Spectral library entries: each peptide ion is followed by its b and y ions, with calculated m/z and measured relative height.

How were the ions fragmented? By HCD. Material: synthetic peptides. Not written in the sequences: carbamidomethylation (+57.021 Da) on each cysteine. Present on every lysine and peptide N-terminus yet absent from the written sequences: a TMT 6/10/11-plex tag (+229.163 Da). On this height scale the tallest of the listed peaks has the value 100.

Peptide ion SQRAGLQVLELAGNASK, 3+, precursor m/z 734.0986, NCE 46
mz:301.185 int:5 b3++, mz:317.202 int:12 b1, mz:336.703 int:2 b4++, mz:365.214 int:5 b5++, mz:376.276 int:52 y1, mz:421.756 int:10 b6++, mz:445.261 int:6 b2, mz:463.308 int:47 y2,
mz:485.785 int:100 b7++, mz:534.345 int:25 y3, mz:535.319 int:45 b8++, mz:591.861 int:31 b9++, mz:601.362 int:5 b3, mz:648.388 int:11 y4, mz:656.383 int:39 b10++, mz:705.409 int:28 y5,
mz:712.925 int:4 b11++, mz:729.421 int:4 b5, mz:776.446 int:18 y6, mz:842.505 int:9 b6, mz:889.530 int:5 y7, mz:970.563 int:12 b7, mz:1018.573 int:2 y8, mz:1069.632 int:6 b8,
mz:1182.716 int:2 b9, mz:1311.758 int:5 b10

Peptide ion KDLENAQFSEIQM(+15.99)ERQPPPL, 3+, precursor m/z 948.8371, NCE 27
mz:229.155 int:14 y2, mz:294.218 int:1 b1++, mz:326.207 int:50 y3, mz:351.731 int:18 b2++, mz:408.273 int:2 b3++, mz:423.260 int:100 y4, mz:472.794 int:9 b4++, mz:529.816 int:11 b5++,
mz:556.282 int:1 y9++, mz:565.335 int:17 b6++, mz:587.428 int:2 b1, mz:629.364 int:54 b7++, mz:702.455 int:4 b2, mz:702.898 int:33 b8++, mz:707.420 int:9 y6, mz:746.414 int:18 b9++,
mz:794.395 int:1 y13++, mz:810.935 int:44 b10++, mz:815.539 int:1 b3, mz:836.462 int:8 y7, mz:867.477 int:23 b11++, mz:931.507 int:13 b12++, mz:944.582 int:3 b4, mz:983.498 int:7 y8,
mz:1005.024 int:3 b13++, mz:1058.625 int:2 b5, mz:1069.546 int:4 b14++, mz:1111.556 int:10 y9, mz:1129.662 int:4 b6, mz:1147.596 int:11 b15++, mz:1211.625 int:61 b16++, mz:1224.641 int:5 y10,
mz:1257.720 int:4 b7, mz:1260.152 int:5 b17++, mz:1353.683 int:2 y11, mz:1404.789 int:2 b8, mz:1440.715 int:4 y12, mz:1587.784 int:2 y13, mz:1620.863 int:1 b10

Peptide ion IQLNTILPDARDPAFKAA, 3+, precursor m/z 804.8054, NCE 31
mz:343.254 int:7 b1, mz:471.313 int:4 b2, mz:518.350 int:2 y3, mz:552.822 int:1 y8++, mz:584.397 int:3 b3, mz:588.340 int:100 y9++, mz:665.418 int:1 y4, mz:694.380 int:3 y11++,
mz:698.440 int:2 b4, mz:732.940 int:2 b11++, mz:750.922 int:2 y12++, mz:790.454 int:22 b12++, mz:799.488 int:10 b5, mz:807.464 int:1 y13++, mz:833.508 int:13 y6, mz:912.572 int:4 b6,
mz:915.010 int:2 y15++, mz:948.535 int:2 y7, mz:971.552 int:2 y16++, mz:1025.656 int:5 b7, mz:1035.581 int:4 y17++, mz:1237.735 int:12 b9